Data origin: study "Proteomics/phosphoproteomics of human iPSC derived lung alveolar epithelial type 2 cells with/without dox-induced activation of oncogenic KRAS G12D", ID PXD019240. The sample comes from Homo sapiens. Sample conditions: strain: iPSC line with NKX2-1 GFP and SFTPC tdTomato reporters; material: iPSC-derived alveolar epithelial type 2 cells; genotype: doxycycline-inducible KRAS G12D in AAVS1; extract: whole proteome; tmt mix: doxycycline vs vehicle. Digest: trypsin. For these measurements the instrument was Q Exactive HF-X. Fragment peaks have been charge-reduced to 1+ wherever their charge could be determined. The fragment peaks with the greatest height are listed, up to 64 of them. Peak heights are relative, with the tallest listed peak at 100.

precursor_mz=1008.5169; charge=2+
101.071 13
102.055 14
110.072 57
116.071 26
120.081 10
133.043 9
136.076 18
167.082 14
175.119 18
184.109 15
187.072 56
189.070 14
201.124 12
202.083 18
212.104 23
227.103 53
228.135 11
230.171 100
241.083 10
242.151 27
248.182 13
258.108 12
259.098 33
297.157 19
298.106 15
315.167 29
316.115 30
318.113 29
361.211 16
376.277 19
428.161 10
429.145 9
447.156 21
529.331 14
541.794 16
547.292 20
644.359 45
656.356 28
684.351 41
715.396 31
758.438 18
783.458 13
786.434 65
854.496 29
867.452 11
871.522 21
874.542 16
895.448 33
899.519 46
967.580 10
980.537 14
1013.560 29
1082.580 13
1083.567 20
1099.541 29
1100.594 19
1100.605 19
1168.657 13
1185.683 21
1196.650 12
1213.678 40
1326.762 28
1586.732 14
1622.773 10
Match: GNK(tmt)DAAINSLLQMGEEP - 0.99
Calculated mass: 2015.0196 Da | Intensity explained: 53% | Bond coverage: 10 of 16 | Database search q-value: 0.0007 | Protein: Toll-interacting protein (TOLLIP, Q9H0E2) | Protein's organism: Homo sapiens | Residues whose order the peaks leave open: G1-K3, Q12-E16
Fragment matches: 101.07: imm. Q | 102.06: imm. E | 116.07: y1 | 227.10: y2-H2O | 230.17: tag ion | 258.11: internal DAA | 297.16: internal INS-H2O | 298.11: internal GEE-H2O | 315.17: internal INS | 316.12: internal GEE | 318.11: internal MGE | 447.16: internal MGEE | 529.33: b3 | 541.79: b9-H2O^2 | 644.36: b4 | 715.40: b5 | 758.44: a6 | 786.43: b6 | 871.52: a7 | 899.52: b7 | 1013.56: b8 | 1082.58: b9-H2O | 1083.57: b9-NH3 | 1100.59: b9 | 1185.68: a10 | 1196.65: b10-NH3 | 1213.68: b10 | 1326.76: b11